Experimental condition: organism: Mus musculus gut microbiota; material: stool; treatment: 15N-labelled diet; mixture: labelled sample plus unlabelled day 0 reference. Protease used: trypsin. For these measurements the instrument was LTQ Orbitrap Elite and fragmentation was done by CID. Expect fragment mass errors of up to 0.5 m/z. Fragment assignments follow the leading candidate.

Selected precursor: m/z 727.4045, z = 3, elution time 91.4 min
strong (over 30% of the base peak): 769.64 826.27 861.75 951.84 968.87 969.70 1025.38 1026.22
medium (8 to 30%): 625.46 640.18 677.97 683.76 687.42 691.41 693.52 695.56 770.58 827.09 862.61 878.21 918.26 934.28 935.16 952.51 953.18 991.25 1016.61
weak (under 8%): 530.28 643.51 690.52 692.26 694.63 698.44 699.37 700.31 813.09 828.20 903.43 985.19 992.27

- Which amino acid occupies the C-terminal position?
  That is leucine or isoleucine (L/I).

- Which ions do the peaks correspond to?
  769.64 y(13)^2
826.27 y(14)^2 +I
861.75 y(15)^2 +A
918.26 y(16)^2 +L
968.87 y(17)^2 +T
530.28 b(5)
643.51 b(6) +I
878.21 b(16)^2
951.84 b(17)^2 +F
625.46 b(6)-18
687.42 b(13)-18^2
683.76 b(18)^3 or y(18)^3
1025.38 y(18)^2 or b(18)^2

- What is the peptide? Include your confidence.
  MITLAIPVNKPGRFESFFL [high]

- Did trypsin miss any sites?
  1 in total, after R13.

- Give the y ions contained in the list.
  y13, y14, y15, y16 and y17.